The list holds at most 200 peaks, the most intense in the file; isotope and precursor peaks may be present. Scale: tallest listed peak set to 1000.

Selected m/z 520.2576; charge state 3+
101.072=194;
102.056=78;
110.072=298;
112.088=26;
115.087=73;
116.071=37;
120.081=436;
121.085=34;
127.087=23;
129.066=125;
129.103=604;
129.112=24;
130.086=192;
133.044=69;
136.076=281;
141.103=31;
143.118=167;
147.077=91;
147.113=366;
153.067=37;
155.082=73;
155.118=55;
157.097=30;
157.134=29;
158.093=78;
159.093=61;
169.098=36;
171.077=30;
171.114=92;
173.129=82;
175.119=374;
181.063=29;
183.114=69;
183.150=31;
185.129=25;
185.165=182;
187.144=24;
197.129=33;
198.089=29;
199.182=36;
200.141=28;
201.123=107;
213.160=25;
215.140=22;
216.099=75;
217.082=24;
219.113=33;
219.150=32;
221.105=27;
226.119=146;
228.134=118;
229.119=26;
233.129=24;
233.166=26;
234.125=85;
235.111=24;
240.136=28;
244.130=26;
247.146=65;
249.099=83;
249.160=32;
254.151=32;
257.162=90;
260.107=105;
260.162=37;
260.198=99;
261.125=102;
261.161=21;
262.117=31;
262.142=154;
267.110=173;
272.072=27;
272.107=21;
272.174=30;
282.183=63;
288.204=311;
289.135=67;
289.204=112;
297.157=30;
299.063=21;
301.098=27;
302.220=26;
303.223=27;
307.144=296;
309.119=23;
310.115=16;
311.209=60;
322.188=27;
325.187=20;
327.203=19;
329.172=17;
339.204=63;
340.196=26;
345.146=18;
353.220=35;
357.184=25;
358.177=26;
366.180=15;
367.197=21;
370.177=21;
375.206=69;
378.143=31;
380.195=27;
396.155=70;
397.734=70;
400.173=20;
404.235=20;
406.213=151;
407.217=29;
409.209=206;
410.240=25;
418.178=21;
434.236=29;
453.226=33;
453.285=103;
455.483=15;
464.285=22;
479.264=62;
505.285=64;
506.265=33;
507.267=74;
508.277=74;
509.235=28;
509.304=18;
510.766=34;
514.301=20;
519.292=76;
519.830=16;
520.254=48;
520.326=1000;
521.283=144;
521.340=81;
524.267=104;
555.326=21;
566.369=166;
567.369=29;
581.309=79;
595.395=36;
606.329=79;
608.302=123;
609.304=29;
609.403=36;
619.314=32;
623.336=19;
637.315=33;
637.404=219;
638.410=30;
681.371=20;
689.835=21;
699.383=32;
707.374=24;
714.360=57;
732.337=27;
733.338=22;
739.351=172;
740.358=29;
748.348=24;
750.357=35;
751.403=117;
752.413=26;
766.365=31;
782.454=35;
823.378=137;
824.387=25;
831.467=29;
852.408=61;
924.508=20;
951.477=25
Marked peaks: 129.103 y1-H2O, 120.081 imm(F), 147.113 y1, 110.072 imm(H), 409.209 y3, 101.072 imm(Q), 130.086 y1-NH3, 185.165 a2, 262.142 y2, 608.302 b5, 102.056 imm(E), 508.277 y4, 396.155 int. EHE, 479.264 b4, 852.408 y7, 121.085 imm(F) 13C, 453.226 b8-NH3^2+, 637.315 y5, 619.314 y5-H2O, 378.143 int. EHE-H2O, 609.304 b5 13C, 240.136 b4^2+, 509.235 int. LEHE, 380.195 int. LEH, 244.130 y2-H2O, 213.160 b2, 951.477 y8, 748.348 y6-NH3, 707.374 b6, 366.180 int. HEV
Proposed peptide: VLEHEVSQEVFDK (90%)
Elemental formula: C69H107N17O24 | Share of listed intensity explained: 28% | Bonds covered: 9 of 12 | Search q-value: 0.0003 | Protein: CAAX prenyl protease (NCU03637, Q7RVV7) | Position in protein: 52-64 | Species: Neurospora crassa | Order taken from the database: V1-L2, E3-H4, S7-Q8

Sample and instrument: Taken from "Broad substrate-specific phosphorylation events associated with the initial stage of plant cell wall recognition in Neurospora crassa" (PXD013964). This sample is of Neurospora crassa origin. Sample details: strain: FGSC 2489; genotype: wild type; medium: Vogel's salts, pre-grown on 2% sucrose; treatment: D-galacturonic acid + L-rhamnose; dose: 1 mM each; time: 2 minute. The sample was digested using trypsin. Mass spectrometer used: Q Exactive.